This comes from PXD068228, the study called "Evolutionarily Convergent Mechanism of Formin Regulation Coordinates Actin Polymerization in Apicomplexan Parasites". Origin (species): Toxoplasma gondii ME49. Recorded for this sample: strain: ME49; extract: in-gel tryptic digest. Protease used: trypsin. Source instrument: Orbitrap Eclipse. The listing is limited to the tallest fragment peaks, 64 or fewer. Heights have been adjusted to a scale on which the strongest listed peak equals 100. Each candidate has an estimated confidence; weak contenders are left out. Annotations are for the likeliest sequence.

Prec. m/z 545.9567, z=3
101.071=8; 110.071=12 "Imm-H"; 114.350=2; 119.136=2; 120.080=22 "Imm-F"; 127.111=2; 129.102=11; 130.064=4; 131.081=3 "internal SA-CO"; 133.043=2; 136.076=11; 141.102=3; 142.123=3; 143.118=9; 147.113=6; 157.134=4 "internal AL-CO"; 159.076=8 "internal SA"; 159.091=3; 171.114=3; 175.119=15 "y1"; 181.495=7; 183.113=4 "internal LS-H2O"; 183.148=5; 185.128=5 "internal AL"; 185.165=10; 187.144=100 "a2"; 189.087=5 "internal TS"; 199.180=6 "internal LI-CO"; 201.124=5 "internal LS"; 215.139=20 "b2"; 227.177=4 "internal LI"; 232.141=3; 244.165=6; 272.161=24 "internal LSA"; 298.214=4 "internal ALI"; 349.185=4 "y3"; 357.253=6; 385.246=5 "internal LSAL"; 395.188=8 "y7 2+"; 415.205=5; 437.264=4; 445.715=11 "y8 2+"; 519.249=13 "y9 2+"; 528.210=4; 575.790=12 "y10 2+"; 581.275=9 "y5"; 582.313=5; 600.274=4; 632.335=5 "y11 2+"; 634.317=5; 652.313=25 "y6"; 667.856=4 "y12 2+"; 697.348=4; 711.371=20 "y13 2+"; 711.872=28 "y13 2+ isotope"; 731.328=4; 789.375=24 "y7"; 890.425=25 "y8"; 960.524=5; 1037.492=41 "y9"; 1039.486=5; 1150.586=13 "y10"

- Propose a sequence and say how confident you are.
  TLSALIFTHAMTSSR (almost certain, 99%)

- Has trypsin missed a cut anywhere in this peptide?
  No missed sites.